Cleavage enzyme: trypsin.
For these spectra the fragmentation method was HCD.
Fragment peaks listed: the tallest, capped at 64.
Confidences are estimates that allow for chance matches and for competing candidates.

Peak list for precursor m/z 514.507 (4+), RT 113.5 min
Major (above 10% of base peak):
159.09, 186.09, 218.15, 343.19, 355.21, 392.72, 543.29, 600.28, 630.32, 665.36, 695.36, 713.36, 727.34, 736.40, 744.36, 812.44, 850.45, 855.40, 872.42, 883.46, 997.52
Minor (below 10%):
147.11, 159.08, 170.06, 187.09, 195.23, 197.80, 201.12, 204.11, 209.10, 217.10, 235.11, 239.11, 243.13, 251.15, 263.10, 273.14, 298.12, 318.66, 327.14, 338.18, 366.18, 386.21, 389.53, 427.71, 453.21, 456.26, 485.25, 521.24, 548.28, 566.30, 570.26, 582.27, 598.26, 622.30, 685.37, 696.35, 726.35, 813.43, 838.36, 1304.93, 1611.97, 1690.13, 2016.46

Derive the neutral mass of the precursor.
M = (m/z − 1.00728) × 4 = 2053.999 Da.

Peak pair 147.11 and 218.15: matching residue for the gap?
The gap comes to 71.04. The residue that fits is alanine (A), residue mass 71.04.

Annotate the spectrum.
y1 +K = 147.11 | y2 +A = 218.15 | y3 +H = 355.21 | y4 +T = 456.26 | y5 +S = 543.29 | y6 +S = 630.32 | y7 +N = 744.36 | y8 +Q = 872.42 | y11 2+ +ANW = 622.30 | b2 +FD = 263.10 | b5 +LHS = 600.28 | b6 +L = 713.36 | b7 +V = 812.44 | b8 +A = 883.46 | b9 +N = 997.52 | y2-NH3 = 201.12 | y3-NH3 = 338.18 | y7-H2O = 726.35 | y7-NH3 = 727.34 | y8-NH3 = 855.40 | y8-H2O 2+ = 427.71 | y9-NH3 2+ = 521.24 | b5-H2O = 582.27 | b6-H2O = 695.36 | a2 = 235.11 | a6 = 685.37 | AN internal = 186.09 | HA internal = 209.10 | TH internal = 239.11 | LH internal = 251.15 | DLH internal = 366.18 | DLHS internal = 453.21 | imm. W = 159.09

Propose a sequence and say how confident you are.
1. FDLHSLVANWQNSSTHAK - near certain

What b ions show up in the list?
b2, b5, b6, b7, b8 and b9.

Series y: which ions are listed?
y1, y2, y3, y4, y5, y6, y7, y8 and y11.

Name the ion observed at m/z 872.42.
m/z 872.42 is y8: the last 8 residues (QNSSTHAK), charge 1+.

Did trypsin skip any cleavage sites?
It has none.